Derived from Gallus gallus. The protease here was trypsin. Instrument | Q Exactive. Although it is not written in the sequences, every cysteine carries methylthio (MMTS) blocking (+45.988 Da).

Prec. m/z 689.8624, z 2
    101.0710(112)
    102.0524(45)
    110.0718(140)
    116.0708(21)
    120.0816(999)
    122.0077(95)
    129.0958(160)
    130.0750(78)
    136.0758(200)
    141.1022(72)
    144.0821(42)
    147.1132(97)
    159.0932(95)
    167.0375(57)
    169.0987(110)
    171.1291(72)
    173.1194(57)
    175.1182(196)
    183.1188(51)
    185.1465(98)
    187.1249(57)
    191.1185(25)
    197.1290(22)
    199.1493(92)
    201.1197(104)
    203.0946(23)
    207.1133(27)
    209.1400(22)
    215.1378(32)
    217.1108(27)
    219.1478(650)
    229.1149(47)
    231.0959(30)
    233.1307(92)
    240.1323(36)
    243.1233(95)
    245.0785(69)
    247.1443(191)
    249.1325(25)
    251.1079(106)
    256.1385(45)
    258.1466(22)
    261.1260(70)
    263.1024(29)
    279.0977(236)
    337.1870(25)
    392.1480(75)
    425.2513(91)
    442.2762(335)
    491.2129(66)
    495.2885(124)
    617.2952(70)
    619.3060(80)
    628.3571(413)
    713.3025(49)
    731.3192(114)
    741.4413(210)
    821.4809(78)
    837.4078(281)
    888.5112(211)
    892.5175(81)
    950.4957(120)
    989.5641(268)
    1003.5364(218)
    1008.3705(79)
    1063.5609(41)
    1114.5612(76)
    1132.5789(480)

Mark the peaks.
- y1, 175.1182
- y4, 442.2762
- y5, 628.3571
- y6, 741.4413
- y7, 888.5112
- y8, 1003.5364
- y9, 1132.5789
- b2, 247.1443
- b4, 491.2129
- y4-17, 425.2513
- y9-18, 1114.5612
- a2, 219.1478
- internal-PA-28, 141.1022
- internal-PA, 169.0987
- internal-ED, 245.0785
- internal-DF, 263.1024
- internal-EDF, 392.1480
- immonium F, 120.0816
- immonium W, 159.0932

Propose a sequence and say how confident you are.
FVEDFIWPAVR
Match confidence: 99%

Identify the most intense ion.
m/z 120.0816 is labelled immonium F, which refers to the immonium ion of phenylalanine.